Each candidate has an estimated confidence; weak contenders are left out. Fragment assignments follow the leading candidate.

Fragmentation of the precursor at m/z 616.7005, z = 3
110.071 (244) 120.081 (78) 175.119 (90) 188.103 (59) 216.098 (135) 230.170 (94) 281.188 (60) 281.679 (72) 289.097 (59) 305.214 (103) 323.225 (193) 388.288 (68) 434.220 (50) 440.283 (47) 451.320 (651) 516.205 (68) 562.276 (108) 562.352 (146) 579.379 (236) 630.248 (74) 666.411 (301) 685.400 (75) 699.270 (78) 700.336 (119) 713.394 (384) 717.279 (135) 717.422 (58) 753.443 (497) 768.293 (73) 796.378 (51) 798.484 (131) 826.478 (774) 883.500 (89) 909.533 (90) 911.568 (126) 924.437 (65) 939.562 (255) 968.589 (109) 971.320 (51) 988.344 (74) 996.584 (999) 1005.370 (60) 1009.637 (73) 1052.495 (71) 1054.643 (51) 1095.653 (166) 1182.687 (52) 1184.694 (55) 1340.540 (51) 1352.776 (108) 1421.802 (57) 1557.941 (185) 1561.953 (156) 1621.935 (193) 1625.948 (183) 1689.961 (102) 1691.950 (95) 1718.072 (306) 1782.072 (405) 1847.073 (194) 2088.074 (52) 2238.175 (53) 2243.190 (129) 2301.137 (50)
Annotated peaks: 451.320 [y_1 +K[TMTpro]], 579.379 [y_2 +Q], 666.411 [y_3 +S], 753.443 [y_4 +S], 909.533 [y_6 +GV], 713.394 [b_7], 826.478 [b_8 +L], 939.562 [b_9 +L], 996.584 [b_10 +G], 1095.653 [b_11 +V], 1182.687 [b_12 +S], 562.352 [y_2-NH3], 281.679 [y_2-NH3 2+], 685.400 [a_7], 798.484 [a_8], 911.568 [a_9], 968.589 [a_10], 188.103 [internal SQ-CO], 216.098 [internal SQ], 305.214 [intact tag]
Best candidate: TTRPTGVLLGVSSQK[TMTpro], 0.99
Chemical formula: C74[13C]7H143N21[15N]2O25; Cleavages seen: 8 of 14; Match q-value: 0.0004; Measured neutral mass: 1847.080 Da; Residues whose order the peaks leave open: T1-V7

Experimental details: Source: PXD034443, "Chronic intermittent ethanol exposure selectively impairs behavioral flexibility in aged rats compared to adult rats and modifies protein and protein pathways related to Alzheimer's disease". The material is from Rattus norvegicus. Experimental condition: material: hippocampus; time: young adult (8 weeks old at start); tmt mix: ethanol gavage and water gavage rats; fraction: 7. Digestion enzyme: trypsin. The measurements were made on Q Exactive HF.